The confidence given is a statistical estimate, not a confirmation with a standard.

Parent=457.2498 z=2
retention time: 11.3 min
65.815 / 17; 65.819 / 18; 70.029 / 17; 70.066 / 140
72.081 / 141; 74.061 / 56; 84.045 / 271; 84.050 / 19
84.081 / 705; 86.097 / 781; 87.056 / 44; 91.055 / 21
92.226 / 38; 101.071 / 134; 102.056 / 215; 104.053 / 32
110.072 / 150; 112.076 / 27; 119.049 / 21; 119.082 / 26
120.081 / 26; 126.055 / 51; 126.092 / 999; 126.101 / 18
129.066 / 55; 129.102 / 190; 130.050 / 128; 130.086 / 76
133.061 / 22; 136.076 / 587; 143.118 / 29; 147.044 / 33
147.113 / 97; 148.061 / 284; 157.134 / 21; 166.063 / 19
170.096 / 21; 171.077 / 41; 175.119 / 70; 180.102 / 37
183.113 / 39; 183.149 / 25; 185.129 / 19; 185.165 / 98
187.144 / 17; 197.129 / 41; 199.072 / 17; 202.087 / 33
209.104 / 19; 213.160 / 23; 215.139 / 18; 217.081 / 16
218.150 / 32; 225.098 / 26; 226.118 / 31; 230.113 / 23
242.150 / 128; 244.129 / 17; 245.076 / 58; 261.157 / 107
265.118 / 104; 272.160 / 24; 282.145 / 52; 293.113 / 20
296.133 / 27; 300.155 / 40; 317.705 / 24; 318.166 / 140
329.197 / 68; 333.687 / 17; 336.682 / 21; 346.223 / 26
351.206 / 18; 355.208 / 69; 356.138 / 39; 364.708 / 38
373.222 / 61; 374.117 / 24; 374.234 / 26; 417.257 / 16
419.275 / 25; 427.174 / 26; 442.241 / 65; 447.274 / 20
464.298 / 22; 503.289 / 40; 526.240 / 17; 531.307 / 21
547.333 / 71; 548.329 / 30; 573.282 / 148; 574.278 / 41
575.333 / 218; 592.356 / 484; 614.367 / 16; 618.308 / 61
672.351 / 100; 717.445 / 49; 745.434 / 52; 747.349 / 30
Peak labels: y1 +K at 147.113, y2 +A at 218.150, y3 +H at 355.208, y4 +S at 442.241, y5 +M at 573.282, y6 +V at 672.351, y6++ at 336.682, b2 +GA at 129.066, b3 +L at 242.150, y1-H2O at 129.102, y1-NH3 at 130.086, a2 at 101.071, int SHA at 296.133, int MSH at 356.138, int MSHA at 427.174, Imm-V at 72.081, Imm-K-NH3 at 84.081, Imm-L/I at 86.097, Imm-M at 104.053, Imm-H at 110.072
Proposed peptides: {"GALVMSHAK": 0.90}
PTMs: none; Elemental formula: C39H68N12O11S; Calculated monoisotopic mass: 912.4851 Da; Share of listed intensity explained: 34%; Backbone bonds with an ion: 7 of 8; Source protein: Larval serum protein 1 beta chain (Lsp1beta, P11996); Position in protein: 96-104; Species: Drosophila melanogaster; Cleavage: one end was not made by the enzyme; Residues whose order the peaks leave open: G1-A2

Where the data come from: Derived from Drosophila melanogaster. Conditions of this sample: material: larval hemolymph; genotype: fat body Mgat2-V5-TurboID (Golgi-targeted); treatment: wing disc ablation. The sample was digested using trypsin. Instrument used: Q Exactive. Fragmentation used: HCD.